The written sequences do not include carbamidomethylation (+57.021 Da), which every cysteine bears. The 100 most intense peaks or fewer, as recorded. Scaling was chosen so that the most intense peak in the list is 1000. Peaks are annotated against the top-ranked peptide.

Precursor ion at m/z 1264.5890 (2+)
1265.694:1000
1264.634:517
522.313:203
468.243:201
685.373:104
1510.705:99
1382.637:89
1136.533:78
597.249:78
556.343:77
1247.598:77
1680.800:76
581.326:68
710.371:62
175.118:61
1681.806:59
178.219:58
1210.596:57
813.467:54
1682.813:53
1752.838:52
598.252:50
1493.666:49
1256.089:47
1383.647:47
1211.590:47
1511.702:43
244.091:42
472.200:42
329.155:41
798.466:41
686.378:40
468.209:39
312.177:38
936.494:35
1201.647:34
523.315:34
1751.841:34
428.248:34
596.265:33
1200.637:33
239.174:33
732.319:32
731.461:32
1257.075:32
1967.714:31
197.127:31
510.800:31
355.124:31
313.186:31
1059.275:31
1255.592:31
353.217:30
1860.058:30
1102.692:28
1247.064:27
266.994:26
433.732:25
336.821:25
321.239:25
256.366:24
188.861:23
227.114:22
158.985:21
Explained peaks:
175.118 y1
312.177 y2
468.209 b4-NH3
522.313 y4
523.315 y4 isotope
596.265 b5-H2O
597.249 b5-NH3
598.252 b5-NH3 isotope
685.373 y5
686.378 y5 isotope
813.467 y6
1210.596 y9
1211.590 y9 isotope
1255.592 parent-H2O++
1256.089 parent-H2O++ isotope
1382.637 y11
1383.647 y11 isotope
1493.666 y12-NH3
1510.705 y12
1511.702 y12 isotope
1680.800 y14
1681.806 y14 isotope
1682.813 y14 2nd isotope
1751.841 y15
1752.838 y15 isotope
Interpretation: QLENEYAGIQGDM[Dioxidation]AYKYPIHR (85%); or another sequence or form (15%)
PTMs: dioxidation on M13
Precursor error: -6.6 ppm
Matched intensity: 33%
Cleavages seen: 10 of 20
Species: Flavobacterium johnsoniae
Measured neutral mass: 2527.163 Da
Order not fixed by the main ion series: Q1-Y6, G8-I9, G11-D12, M13-Y15, P18-I19

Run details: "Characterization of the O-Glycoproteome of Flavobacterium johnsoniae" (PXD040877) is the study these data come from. organism=Flavobacterium johnsoniae UW101. Sample details: strain: UW101; material: soluble fraction; extract: SDS-PAGE gel bands, trypsin digest. Digestion enzyme: trypsin. Source instrument: Orbitrap Fusion Lumos.